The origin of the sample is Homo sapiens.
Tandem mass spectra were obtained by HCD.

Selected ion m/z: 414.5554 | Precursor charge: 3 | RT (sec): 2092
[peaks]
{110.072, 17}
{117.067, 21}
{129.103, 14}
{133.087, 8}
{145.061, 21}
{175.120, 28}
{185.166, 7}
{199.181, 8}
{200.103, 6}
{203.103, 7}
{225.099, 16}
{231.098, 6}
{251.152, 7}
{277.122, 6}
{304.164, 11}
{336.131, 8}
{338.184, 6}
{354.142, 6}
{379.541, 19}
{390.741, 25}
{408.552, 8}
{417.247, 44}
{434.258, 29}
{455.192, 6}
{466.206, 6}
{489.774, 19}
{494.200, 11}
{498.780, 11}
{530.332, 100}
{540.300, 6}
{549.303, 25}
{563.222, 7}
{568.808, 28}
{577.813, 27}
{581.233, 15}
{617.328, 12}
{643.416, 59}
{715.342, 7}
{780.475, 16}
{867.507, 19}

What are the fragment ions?
y1 +R	175.120
y2 +E	304.164
y3 +L	417.247
y4 +L	530.332
y5 +I	643.416
y6 +H	780.475
y6(2+)	390.741
y7 +S	867.507
y7(2+)	434.258
y8(2+) +E	498.780
y9(2+) +T	549.303
y10(2+) +G	577.813
b2 +SG	145.061
y8-H2O(2+)	489.774
y9-H2O(2+)	540.300
y10-H2O(2+)	568.808
b6-H2O	581.233
a2	117.067
precursor-H2O(3+)	408.552
int(TE-CO)	203.103
int(SH)	225.099
int(TE)	231.098
int(HI)	251.152
int(ESH-H2O)	336.131
int(SHI)	338.184
int(ESH)	354.142
int(TESH)	455.192
immonium H	110.072

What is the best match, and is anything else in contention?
{"SGTESHILLER": "99%"}